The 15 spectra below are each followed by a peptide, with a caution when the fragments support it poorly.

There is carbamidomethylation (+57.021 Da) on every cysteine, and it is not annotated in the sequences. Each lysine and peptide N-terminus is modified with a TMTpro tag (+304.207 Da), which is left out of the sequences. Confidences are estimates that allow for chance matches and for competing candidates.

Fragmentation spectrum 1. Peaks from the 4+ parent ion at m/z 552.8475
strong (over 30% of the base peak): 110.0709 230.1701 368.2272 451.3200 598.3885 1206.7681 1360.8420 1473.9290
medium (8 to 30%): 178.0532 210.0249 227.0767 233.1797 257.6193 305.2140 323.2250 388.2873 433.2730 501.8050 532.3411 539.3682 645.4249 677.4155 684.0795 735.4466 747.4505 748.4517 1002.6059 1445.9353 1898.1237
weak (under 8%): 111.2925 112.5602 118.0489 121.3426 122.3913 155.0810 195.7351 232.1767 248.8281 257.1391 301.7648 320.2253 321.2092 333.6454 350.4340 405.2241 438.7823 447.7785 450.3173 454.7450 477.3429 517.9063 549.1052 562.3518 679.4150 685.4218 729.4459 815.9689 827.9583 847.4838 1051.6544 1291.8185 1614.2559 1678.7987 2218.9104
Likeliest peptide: QVIKEPGLHFK (0.99)
Modified residues: only the fixed ones
Bonds covered: 9 of 10
Residues the ladder does not order: P6-G7
Peaks accounted for: 110.0709: Imm-H, 155.0810: internal PG, 305.2140: whole tag, 368.2272: y_3++, 405.2241: internal PGLH, 433.2730: b_1, 451.3200: y_1, 501.8050: y_6++, 532.3411: b_2, 539.3682: b_4++, 562.3518: internal KE, 598.3885: y_2, 645.4249: b_3, 735.4466: y_3, 1002.6059: y_6, 1206.7681: b_5, 1360.8420: b_7, 1445.9353: a_8, 1473.9290: b_8

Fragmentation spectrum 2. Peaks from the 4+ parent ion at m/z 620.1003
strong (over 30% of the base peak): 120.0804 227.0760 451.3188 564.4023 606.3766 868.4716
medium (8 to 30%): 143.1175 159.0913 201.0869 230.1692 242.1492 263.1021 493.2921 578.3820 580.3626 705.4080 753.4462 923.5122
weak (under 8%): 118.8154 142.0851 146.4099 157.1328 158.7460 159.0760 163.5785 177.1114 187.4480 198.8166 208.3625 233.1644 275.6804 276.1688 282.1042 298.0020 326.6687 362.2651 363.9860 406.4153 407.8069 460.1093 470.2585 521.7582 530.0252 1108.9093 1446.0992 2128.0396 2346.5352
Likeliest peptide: TSIFDAEAGIALDGTFIK (0.90)
Modified residues: only the fixed ones
Bonds covered: 6 of 17
Residues the ladder does not order: T1-S2, A6-F16
Peaks accounted for: 120.0804: Imm-F, 159.0760: internal GT, 201.0869: internal AE, 242.1492: internal AGI, 263.1021: internal FD, 451.3188: y_1, 493.2921: b_2, 564.4023: y_2, 578.3820: a_3, 606.3766: b_3, 753.4462: b_4, 868.4716: b_5

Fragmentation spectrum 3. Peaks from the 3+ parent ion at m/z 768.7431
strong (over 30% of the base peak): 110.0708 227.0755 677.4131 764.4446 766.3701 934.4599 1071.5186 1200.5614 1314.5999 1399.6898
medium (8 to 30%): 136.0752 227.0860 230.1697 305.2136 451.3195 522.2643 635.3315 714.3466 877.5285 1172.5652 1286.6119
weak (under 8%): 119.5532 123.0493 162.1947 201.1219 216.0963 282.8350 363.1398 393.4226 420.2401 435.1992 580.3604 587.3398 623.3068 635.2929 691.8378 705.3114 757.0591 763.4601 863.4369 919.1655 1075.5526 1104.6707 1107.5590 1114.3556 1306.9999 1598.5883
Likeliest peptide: DNTMPAHENLLSPEK (0.99)
Modified residues: only the fixed ones
Bonds covered: 12 of 14
Residues the ladder does not order: N2-T3, P5-A6
Peaks accounted for: 110.0708: Imm-H, 201.1219: internal LS, 216.0963: internal NT, 305.2136: whole tag, 420.2401: b_1, 435.1992: internal PAHE, 451.3195: y_1, 580.3604: y_2, 635.3315: b_3, 677.4131: y_3, 714.3466: b_10++, 764.4446: y_4, 766.3701: b_4, 877.5285: y_5, 934.4599: b_6, 1071.5186: b_7, 1172.5652: a_8, 1200.5614: b_8, 1286.6119: a_9, 1314.5999: b_9

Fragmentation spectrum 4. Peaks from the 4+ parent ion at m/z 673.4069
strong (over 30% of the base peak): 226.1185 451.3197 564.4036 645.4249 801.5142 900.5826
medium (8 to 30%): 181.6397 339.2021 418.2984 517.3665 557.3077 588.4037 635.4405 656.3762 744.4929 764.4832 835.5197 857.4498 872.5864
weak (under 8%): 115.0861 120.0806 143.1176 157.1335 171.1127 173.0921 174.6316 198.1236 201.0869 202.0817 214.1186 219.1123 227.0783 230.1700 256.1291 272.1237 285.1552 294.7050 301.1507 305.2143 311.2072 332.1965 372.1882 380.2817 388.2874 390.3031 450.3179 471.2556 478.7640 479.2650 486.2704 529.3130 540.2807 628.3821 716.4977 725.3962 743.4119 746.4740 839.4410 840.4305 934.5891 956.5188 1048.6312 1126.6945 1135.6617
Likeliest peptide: IVAGVGVPQIFAVSNVAEALK (0.99)
Modified residues: only the fixed ones
Bonds covered: 15 of 20
Residues the ladder does not order: P8-V13
Peaks accounted for: 120.0806: Imm-F, 143.1176: internal VA-CO, 171.1127: internal VA, 173.0921: internal AE-CO, 198.1236: internal PQ-CO, 201.0869: internal AE, 202.0817: internal SN, 214.1186: internal NV, 219.1123: internal FA, 226.1185: internal PQ, 272.1237: internal AEA, 285.1552: internal NVA, 301.1507: internal VSN, 305.2143: whole tag, 332.1965: internal IFA, 339.2021: internal PQI, 372.1882: internal AVSN, 390.3031: a_1, 418.2984: b_1, 451.3197: y_1, 486.2704: internal PQIF, 517.3665: b_2, 557.3077: internal PQIFA, 564.4036: y_2, 588.4037: b_3, 635.4405: y_3, 645.4249: b_4, 656.3762: internal PQIFAV, 716.4977: a_5, 744.4929: b_5, 746.4740: y_4-H2O, 764.4832: y_4, 801.5142: b_6, 835.5197: y_5, 872.5864: a_7, 900.5826: b_7, 934.5891: y_6, 1048.6312: y_7, 1135.6617: y_8

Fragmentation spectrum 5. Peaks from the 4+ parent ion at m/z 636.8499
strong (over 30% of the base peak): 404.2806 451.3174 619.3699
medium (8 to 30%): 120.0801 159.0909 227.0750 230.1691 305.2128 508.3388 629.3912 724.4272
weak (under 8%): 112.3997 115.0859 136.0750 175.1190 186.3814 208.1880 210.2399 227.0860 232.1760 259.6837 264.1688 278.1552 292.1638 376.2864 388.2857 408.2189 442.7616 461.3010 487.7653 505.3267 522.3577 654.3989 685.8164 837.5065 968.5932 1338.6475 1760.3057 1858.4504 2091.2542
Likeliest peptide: VPQFSESVEEGTLISWK (0.90)
Modified residues: only the fixed ones
Bonds covered: 5 of 16
Residues the ladder does not order: P2-Q3, F4-L13, S15-W16
Peaks accounted for: 120.0801: Imm-F, 159.0909: Imm-W, 305.2128: whole tag, 376.2864: a_1, 404.2806: b_1, 451.3174: y_1, 629.3912: b_3, 724.4272: y_3, 837.5065: y_4

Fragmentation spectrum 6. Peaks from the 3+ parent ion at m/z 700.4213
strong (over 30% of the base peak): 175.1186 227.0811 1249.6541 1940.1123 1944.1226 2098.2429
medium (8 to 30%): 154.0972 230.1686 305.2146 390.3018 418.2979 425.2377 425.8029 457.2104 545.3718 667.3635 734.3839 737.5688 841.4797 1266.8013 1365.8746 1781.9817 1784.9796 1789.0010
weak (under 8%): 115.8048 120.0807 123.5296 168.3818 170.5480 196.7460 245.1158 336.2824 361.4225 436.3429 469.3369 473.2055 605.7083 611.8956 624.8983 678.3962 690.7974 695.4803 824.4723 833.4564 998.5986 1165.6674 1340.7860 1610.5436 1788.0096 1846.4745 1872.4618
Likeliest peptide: IKPATFVPYALDR (0.90)
Modified residues: only the fixed ones
Bonds covered: 5 of 12
Residues the ladder does not order: P3-F6, P8-D12
Peaks accounted for: 120.0807: Imm-F, 175.1186: y_1, 305.2146: whole tag, 390.3018: a_1, 418.2979: b_1, 425.8029: b_2++, 624.8983: b_6-H2O++, 734.3839: y_6, 833.4564: y_7, 841.4797: y_12++, 1249.6541: y_11, 1266.8013: b_6, 1365.8746: b_7

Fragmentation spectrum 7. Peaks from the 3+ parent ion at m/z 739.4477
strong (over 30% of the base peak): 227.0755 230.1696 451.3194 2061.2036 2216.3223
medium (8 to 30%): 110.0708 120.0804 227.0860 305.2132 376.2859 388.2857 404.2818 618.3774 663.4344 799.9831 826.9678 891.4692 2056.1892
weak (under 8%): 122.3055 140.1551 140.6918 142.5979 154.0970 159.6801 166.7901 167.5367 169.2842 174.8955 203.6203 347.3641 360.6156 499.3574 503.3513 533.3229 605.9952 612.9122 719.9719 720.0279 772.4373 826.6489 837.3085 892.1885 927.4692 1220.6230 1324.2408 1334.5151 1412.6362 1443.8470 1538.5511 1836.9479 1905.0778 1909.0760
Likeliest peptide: VVDGTDTIDKIK (0.99)
Modified residues: only the fixed ones
Bonds covered: 8 of 11
Residues the ladder does not order: G4-D6, I8-D9
Peaks accounted for: 305.2132: whole tag, 376.2859: a_1, 404.2818: b_1, 451.3194: y_1, 503.3513: b_2, 612.9122: y_5++, 618.3774: b_3, 663.4344: y_6++, 799.9831: y_9++, 826.9678: b_10++, 891.4692: b_6, 1220.6230: b_9, 2216.3223: precursor

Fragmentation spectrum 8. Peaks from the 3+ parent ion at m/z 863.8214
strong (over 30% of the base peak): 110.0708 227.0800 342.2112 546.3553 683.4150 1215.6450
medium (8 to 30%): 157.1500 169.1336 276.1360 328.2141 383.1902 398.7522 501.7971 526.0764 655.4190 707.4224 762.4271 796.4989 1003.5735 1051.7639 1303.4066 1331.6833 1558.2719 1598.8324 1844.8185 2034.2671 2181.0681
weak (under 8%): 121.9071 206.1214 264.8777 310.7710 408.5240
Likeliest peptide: IGAHIPVPGIDPDQLAQLFQR (0.90)
Modified residues: only the fixed ones
Bonds covered: 6 of 20
Residues the ladder does not order: I1-A3, P6-D11, P12-D13, Q14-L15, A16-R21
Peaks accounted for: 110.0708: Imm-H, 276.1360: internal FQ, 342.2112: b_4++, 383.1902: internal PGID, 398.7522: b_5++, 546.3553: b_3, 655.4190: a_4, 683.4150: b_4, 762.4271: y_6, 796.4989: b_5, 1003.5735: y_8, 1215.6450: y_10

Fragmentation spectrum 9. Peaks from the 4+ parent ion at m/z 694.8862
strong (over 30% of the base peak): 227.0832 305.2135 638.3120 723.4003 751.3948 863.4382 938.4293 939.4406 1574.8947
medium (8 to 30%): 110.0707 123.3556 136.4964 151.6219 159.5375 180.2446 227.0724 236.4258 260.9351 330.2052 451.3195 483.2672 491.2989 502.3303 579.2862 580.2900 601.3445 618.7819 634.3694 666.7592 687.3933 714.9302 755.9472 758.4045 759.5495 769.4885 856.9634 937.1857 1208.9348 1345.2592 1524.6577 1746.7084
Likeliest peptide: EM[Oxidation]GILTVGVVSKPFDFEGAR (0.90)
Modified residues: oxidation on M2
Bonds covered: 5 of 19
Residues the ladder does not order: E1-G3, L5-V7, G8-K12, P13-D15, F16-R20
Peaks accounted for: 305.2135: whole tag, 579.2862: y_5, 638.3120: b_3, 687.3933: b_4-CH4SO, 723.4003: a_4, 751.3948: b_4, 856.9634: y_13++, 938.4293: y_8, 939.4406: y_8 isotope

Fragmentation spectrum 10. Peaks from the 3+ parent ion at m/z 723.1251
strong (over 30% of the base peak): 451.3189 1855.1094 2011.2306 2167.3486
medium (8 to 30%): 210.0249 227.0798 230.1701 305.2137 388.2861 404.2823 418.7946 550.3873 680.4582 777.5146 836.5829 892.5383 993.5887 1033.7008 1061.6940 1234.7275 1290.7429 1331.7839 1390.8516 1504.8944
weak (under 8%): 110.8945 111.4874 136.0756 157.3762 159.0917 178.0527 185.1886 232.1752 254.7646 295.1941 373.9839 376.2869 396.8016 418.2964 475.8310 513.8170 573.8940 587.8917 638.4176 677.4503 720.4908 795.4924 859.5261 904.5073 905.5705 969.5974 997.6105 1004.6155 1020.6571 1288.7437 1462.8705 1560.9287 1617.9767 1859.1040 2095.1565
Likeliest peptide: VKPQITDGGLVK (0.99)
Modified residues: only the fixed ones
Bonds covered: 11 of 11
Residues the ladder does not order: none
Peaks accounted for: 305.2137: whole tag, 376.2869: a_1, 404.2823: b_1, 418.7946: b_2++, 451.3189: y_1, 550.3873: y_2, 587.8917: b_5++, 638.4176: b_6++, 720.4908: y_4, 777.5146: y_5, 836.5829: b_2, 892.5383: y_6, 993.5887: y_7, 1033.7008: a_4, 1061.6940: b_4, 1234.7275: y_9, 1331.7839: y_10, 1390.8516: b_7, 1504.8944: b_9, 1617.9767: b_10, 2167.3486: precursor

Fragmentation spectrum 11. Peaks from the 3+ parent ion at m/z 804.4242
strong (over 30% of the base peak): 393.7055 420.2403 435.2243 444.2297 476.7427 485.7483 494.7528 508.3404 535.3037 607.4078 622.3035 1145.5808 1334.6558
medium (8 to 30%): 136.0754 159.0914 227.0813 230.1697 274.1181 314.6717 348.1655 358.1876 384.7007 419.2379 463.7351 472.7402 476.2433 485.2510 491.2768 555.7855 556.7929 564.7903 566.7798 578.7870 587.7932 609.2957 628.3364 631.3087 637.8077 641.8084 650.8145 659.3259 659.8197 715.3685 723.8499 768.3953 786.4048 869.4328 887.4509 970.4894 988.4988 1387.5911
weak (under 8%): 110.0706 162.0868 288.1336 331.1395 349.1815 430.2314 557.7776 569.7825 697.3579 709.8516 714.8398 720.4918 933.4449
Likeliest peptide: TEPGDENNQDISSLVGK (0.90)
Modified residues: only the fixed ones
Bonds covered: 5 of 16
Residues the ladder does not order: T1-E2, P3-E6, N7-S13, G16-K17
Peaks accounted for: 508.3404: y_2, 535.3037: b_2, 607.4078: y_3, 720.4918: y_4, 933.4449: b_6, 1387.5911: b_10-NH3

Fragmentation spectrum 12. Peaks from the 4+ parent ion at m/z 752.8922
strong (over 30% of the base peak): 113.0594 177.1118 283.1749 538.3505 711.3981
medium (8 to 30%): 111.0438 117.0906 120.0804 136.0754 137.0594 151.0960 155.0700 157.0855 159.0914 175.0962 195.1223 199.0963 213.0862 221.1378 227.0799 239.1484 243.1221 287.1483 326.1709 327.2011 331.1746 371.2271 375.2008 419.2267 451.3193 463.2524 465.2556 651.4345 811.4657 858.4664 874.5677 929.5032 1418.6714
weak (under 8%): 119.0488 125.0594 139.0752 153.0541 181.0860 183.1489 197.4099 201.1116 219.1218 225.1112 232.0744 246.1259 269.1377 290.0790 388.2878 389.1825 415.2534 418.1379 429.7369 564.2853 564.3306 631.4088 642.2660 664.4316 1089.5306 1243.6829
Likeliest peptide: TGTFFACEQAGVWPDLLCLSK (0.90)
Modified residues: only the fixed ones
Bonds covered: 9 of 20
Residues the ladder does not order: T1-T3, E8-L17
Peaks accounted for: 120.0804: Imm-F, 159.0914: Imm-W, 326.1709: internal PDL, 418.1379: internal CEQ, 451.3193: y_1, 538.3505: y_2, 564.3306: b_3, 651.4345: y_3, 711.3981: b_4, 811.4657: y_4, 858.4664: b_5, 929.5032: b_6, 1089.5306: b_7

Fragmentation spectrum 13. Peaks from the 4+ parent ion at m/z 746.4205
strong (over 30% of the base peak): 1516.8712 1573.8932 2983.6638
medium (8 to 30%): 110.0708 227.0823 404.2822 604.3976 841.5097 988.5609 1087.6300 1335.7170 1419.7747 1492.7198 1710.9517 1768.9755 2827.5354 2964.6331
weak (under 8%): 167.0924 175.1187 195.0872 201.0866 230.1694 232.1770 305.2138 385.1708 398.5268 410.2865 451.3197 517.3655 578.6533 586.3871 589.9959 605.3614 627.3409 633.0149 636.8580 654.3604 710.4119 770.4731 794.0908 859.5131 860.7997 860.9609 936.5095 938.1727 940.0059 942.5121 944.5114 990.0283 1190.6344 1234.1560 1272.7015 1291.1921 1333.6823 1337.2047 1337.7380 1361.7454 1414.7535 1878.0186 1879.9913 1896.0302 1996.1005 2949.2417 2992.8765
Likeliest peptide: VLSPSAEVQGHGPGQEVLQTGKR (0.99)
Modified residues: only the fixed ones
Bonds covered: 12 of 22
Residues the ladder does not order: P4-A6, G14-K22
Peaks accounted for: 110.0708: Imm-H, 167.0924: internal GH-CO, 175.1187: y_1, 195.0872: internal GH, 201.0866: internal AE, 305.2138: whole tag, 385.1708: internal PSAE, 404.2822: b_1, 517.3655: b_2, 586.3871: b_3-H2O, 589.9959: y_14+++, 604.3976: b_3, 710.4119: y_10++, 770.4731: b_5-H2O, 841.5097: b_6-H2O, 859.5131: b_6, 940.0059: y_15-NH3++, 988.5609: b_7, 1087.6300: b_8, 1272.7015: b_10, 1516.8712: y_11, 1573.8932: y_12, 1710.9517: y_13, 1878.0186: y_15-H2O, 1896.0302: y_15

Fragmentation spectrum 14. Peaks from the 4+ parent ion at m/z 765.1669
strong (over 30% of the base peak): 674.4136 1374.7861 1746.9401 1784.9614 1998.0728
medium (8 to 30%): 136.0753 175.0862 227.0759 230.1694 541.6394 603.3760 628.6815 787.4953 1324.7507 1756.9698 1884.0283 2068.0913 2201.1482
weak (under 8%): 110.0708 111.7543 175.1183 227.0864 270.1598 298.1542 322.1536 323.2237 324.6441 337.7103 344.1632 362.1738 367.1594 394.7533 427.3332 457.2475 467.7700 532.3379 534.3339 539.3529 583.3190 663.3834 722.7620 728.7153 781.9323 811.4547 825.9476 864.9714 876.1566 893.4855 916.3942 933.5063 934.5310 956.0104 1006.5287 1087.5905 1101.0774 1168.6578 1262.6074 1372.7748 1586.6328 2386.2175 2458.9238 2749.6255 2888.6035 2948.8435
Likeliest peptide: NLAAIM[Oxidation]ITYPSTHGVFEEGVKR (0.90)
Modified residues: oxidation on M6
Bonds covered: 10 of 21
Residues the ladder does not order: N1-L2, I7-Y9, P10-S11, T12-H13, G14-V15, F16-K21
Peaks accounted for: 110.0708: Imm-H, 136.0753: Imm-Y, 175.1183: y_1, 344.1632: internal M[Oxidation]IT-H2O, 362.1738: internal M[Oxidation]IT, 532.3379: b_2, 603.3760: b_3, 674.4136: b_4, 781.9323: y_11++, 787.4953: b_5, 864.9714: y_13-H2O++, 934.5310: b_6, 1168.6578: y_7, 1324.7507: y_9, 1746.9401: y_13

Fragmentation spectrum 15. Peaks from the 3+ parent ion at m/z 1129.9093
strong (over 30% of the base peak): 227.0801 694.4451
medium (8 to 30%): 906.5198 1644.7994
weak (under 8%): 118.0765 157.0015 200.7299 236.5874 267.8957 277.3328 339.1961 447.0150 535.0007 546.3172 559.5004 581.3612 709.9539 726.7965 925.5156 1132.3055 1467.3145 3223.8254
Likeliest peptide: YLLPDVETM[Oxidation]FLTPSDQYQFISGTFVR (0.60)
Peaks accounted for: 581.3612: b_2, 694.4451: b_3, 906.5198: b_5, 1644.7994: y_14

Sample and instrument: Proteins were proteolysed with trypsin. Measurements were performed with Orbitrap Exploris 480 as the instrument. Multiply charged fragments may be listed at their singly charged m/z, since the data were charge-deconvoluted.